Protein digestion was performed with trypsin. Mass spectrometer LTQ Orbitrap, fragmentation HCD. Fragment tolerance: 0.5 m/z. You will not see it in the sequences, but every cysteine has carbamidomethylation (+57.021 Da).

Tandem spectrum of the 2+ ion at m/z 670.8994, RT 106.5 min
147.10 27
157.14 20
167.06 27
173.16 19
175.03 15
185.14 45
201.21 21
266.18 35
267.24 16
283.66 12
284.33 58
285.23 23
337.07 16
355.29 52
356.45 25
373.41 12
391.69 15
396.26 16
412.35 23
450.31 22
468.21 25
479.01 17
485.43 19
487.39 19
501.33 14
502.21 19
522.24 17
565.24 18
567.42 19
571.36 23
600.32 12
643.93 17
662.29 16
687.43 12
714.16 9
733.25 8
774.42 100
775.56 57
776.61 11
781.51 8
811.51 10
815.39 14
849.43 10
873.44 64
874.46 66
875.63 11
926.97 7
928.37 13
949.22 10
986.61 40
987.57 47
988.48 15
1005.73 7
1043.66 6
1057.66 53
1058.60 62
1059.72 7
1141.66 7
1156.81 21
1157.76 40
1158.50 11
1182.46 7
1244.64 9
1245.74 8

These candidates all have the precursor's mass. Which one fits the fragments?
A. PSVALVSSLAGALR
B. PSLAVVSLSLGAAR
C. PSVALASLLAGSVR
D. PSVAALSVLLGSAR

Option: A; peptide: PSVALVSSLAGALR. Compare the matched b and y ions: 14 for A, 11 for B, 9 for C and 7 for D.

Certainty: confident, 99%
Fragment ions: {"y1": 175.03, "y5": 487.39, "y6": 600.32, "y7": 687.43, "y8": 774.42, "y9": 873.44, "y10": 986.61, "y11": 1057.66, "y12": 1156.81, "b2": 185.14, "b3": 284.33, "b4": 355.29, "b5": 468.21, "b6": 567.42, "b2-H2O": 167.06, "b3-H2O": 266.18, "b4-H2O": 337.07, "b5-H2O": 450.31, "a2 or y1-H2O": 157.14, "y8 iso1": 775.56}